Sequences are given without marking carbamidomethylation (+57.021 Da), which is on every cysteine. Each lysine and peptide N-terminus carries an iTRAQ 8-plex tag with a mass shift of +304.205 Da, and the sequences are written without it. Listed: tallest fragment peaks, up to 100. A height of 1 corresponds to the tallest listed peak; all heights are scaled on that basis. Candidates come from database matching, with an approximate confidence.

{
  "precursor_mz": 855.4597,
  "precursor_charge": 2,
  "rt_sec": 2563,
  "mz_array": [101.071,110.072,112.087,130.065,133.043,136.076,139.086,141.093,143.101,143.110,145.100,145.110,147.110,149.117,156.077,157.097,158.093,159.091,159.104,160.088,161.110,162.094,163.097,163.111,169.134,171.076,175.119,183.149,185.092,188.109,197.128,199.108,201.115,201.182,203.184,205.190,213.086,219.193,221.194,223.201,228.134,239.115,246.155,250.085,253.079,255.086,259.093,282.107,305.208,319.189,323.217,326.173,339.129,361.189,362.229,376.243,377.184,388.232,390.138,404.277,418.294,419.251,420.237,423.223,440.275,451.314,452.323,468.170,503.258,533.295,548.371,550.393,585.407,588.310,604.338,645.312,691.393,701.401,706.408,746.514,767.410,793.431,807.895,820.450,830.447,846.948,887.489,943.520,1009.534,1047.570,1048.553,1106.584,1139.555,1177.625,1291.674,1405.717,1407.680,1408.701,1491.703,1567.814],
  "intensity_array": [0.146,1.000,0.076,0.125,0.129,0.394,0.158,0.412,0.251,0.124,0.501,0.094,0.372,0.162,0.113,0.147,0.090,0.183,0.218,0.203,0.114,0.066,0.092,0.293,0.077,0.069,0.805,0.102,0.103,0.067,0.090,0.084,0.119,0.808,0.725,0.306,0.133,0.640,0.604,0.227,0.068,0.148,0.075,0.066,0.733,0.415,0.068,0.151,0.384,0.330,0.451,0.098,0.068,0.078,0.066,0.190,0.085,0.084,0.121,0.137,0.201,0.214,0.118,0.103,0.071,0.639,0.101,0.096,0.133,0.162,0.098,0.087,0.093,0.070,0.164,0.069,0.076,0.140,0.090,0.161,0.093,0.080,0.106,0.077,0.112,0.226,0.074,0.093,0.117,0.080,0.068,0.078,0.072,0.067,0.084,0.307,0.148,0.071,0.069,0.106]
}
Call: NNAYLELGGLGER (confident, 99%)
Mods: only the fixed ones
Precursor error: -0.1 ppm
Backbone bonds with an ion: 9 of 12
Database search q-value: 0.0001
Peptide ends: one end was not made by the enzyme
Marked peaks: {"y1": 175.119, "Y immonium": 136.076, "prec-17^2": 846.948, "b1": 419.251, "b3": 604.338, "b2": 533.295, "y7": 701.401, "b6": 1009.534, "y8": 830.447, "b4": 767.410, "y9": 943.520, "y1-17": 158.093, "y12": 1291.674, "y3": 361.189, "y10": 1106.584, "R-17 immonium": 112.087, "y6": 588.310, "y11": 1177.625}

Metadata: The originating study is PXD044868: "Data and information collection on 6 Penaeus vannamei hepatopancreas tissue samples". Biological source: Penaeus vannamei. Recorded for this sample: material: hepatopancreas; treatment: white spot syndrome virus infection; time: 12 h post infection. The digestion used trypsin. MS/MS acquired on Q Exactive HF.